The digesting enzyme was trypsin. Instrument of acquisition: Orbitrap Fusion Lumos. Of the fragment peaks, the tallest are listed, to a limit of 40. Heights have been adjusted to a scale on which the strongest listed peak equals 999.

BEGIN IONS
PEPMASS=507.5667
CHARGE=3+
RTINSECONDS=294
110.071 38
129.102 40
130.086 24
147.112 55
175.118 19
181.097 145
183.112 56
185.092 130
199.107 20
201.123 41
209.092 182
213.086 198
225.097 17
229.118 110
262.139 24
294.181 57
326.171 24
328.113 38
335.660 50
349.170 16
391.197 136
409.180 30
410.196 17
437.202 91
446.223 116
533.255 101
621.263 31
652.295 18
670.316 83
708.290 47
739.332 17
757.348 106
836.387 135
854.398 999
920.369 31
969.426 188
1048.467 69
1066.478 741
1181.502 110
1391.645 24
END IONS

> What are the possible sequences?
EPLDPDPSHSPSDK (prob. 99%)

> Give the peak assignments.
110.071 (imm(H)), 129.102 (y1-H2O), 130.086 (y1-NH3), 147.112 (y1), 185.092 (int PS), 199.107 (a2), 201.123 (int LD-CO), 209.092 (b2-H2O), 213.086 (int DP), 225.097 (int SH), 229.118 (int LD), 262.139 (y2), 326.171 (int PLD), 328.113 (int DPD), 335.660 (y6 2+), 349.170 (y3), 409.180 (int PSHS), 437.202 (b4-H2O), 446.223 (y4), 533.255 (y5), 621.263 (int PDPSHS), 670.316 (y6), 739.332 (y7-H2O), 757.348 (y7), 836.387 (y8-H2O), 854.398 (y8), 969.426 (y9), 1048.467 (y10-H2O), 1066.478 (y10), 1181.502 (y11), 1391.645 (y13)